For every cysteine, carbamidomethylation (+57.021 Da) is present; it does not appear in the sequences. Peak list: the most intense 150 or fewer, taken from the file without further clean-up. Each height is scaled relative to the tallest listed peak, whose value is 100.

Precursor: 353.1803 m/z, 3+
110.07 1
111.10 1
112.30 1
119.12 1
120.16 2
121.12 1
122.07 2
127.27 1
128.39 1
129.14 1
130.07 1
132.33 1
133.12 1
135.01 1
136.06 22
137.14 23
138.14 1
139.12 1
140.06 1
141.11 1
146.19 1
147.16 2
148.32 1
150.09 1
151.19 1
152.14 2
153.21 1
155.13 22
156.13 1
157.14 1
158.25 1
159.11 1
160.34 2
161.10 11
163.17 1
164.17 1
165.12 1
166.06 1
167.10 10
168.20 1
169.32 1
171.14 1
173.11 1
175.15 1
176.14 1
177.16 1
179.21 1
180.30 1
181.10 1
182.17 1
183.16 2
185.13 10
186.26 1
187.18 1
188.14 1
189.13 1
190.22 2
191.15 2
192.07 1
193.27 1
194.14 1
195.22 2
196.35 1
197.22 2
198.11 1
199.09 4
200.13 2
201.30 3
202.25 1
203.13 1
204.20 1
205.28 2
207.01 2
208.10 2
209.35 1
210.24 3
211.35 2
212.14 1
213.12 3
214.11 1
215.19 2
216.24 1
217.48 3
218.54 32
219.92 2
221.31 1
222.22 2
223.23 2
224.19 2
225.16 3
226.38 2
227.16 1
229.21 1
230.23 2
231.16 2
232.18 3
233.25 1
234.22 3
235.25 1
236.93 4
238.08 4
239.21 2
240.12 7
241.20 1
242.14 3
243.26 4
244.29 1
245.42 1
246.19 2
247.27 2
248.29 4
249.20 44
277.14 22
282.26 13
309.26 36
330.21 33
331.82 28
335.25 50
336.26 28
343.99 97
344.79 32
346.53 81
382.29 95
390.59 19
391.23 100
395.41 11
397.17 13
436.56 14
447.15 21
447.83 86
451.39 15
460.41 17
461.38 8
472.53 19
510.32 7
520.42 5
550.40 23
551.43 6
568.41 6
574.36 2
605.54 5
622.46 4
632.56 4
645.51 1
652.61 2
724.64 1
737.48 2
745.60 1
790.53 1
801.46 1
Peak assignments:
y1 +K[Label:13C(6)15N(2)] 155.13
y2++ +R[Label:13C(6)15N(4)] 161.10
y6++ 391.23
y7++ +L 447.83
b2 +YL 277.14
b5 +ETD 622.46
b6 +D 737.48
y1-H2O 137.14
a2 249.20
y5+++ or y3++ 218.54
imm Y 136.06
Sequence: YLETDDR[Label:13C(6)15N(4)]K[Label:13C(6)15N(2)]
P(correct): 0.98
Alternative assignments: none in contention
Mods: a heavy SILAC label on R7 and a heavy SILAC label on K8
Formula: C32[13C]12H70N6[15N]6O17
Share of listed intensity explained: 30%
Backbone bonds with an ion: 5 of 7
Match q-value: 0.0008
Source protein: Oligopeptidase F (NWMN_0870, A0A0H3KBV6)
Residues: 207-214
Protein's organism: Staphylococcus aureus
Residues the ladder does not order: E3-D5

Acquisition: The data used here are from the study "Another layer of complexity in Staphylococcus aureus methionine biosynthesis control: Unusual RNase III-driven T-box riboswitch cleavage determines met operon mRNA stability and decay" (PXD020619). The sample originates from Staphylococcus aureus subsp. aureus str. Newman. The sample: strain: Newman; material: cells; medium: chemically defined medium without methionine; treatment: methionine addition after methionine deprivation; dose: 10 mM methionine. The proteins were cleaved with trypsin. Fragments were measured at unit resolution, so match them within 0.5 m/z.